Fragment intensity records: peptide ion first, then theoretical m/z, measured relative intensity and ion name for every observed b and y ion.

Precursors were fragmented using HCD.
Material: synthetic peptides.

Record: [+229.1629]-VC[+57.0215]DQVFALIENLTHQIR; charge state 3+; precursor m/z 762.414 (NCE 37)
175.119 10 y1
277.164 3 y4²⁺
288.203 6 y2
327.688 3 y5²⁺
329.239 7 b1
384.230 1 y6²⁺
416.262 6 y3
441.251 4 y7²⁺
489.269 8 b2
505.773 3 y8²⁺
553.320 20 y4
562.315 4 y9²⁺
604.296 26 b3
618.857 2 y10²⁺
654.368 31 y5
732.355 75 b4
767.452 16 y6
777.444 3 y13²⁺
831.423 100 b5
881.495 34 y7
978.492 28 b6
1010.538 61 y8
1049.529 57 b7
1123.622 37 y9
1162.613 22 b8
1236.706 17 y10
1275.697 2 b9
1307.743 14 y11
1404.740 2 b10
1454.811 7 y12
1518.782 1 b11

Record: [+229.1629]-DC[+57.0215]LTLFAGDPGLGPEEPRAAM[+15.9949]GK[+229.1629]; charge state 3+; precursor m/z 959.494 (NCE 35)
345.197 35 b1
376.276 8 y1
433.297 10 y2
488.284 20 y7²⁺
505.228 18 b2
552.805 4 y8²⁺
618.312 18 b3
694.364 4 y11²⁺
719.360 29 b4
722.407 4 y5
827.943 63 y14²⁺
832.444 33 b5
913.967 2 y16²⁺
949.486 2 y17²⁺
975.561 4 y7
979.512 25 b6
1050.549 16 b7
1107.571 6 b8
1222.598 100 b9
1233.646 2 y9
1330.699 6 y10
1376.672 2 b11
1387.720 2 y11
1489.756 2 b12

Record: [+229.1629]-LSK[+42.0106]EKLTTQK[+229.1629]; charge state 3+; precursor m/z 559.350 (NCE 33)
252.671 3 y2²⁺
303.195 4 y3²⁺
376.276 45 y1
429.268 48 b5²⁺
485.810 12 b6²⁺
504.334 45 y2
536.334 10 b7²⁺
600.392 9 b3
605.382 100 y3
706.430 67 y4
729.434 2 b4
819.514 20 y5
857.529 7 b5
970.613 4 b6
1071.661 2 b7

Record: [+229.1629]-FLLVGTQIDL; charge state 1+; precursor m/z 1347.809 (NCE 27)
377.239 7 b1
490.323 17 b2
603.407 37 b3
702.475 52 b4
759.497 13 b5
860.544 17 b6
988.603 28 b7
1101.687 26 b8
1216.714 100 b9

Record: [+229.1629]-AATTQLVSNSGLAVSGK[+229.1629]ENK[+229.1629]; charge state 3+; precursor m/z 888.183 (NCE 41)
301.207 40 b1
372.244 32 b2
376.276 24 y1
473.292 37 b3
488.813 2 y4²⁺
490.319 19 y2
517.324 5 y5²⁺
560.840 9 y6²⁺
574.340 31 b4
610.374 6 y7²⁺
619.361 12 y3
645.893 9 y8²⁺
702.398 100 b5
730.945 4 y10²⁺
774.461 4 y11²⁺
815.482 61 b6
831.483 3 y12²⁺
874.999 3 y13²⁺
914.551 28 b7
924.533 1 y14²⁺
976.619 3 y4
981.075 1 y15²⁺
1001.583 7 b8
1033.641 10 y5
1115.626 4 b9
1120.673 24 y6
1202.658 2 b10
1219.741 9 y7
1259.679 5 b11
1290.778 9 y8
1372.763 3 b12
1403.862 1 y9
1443.800 2 b13
1460.884 3 y10
1547.916 2 y11
1748.991 2 y13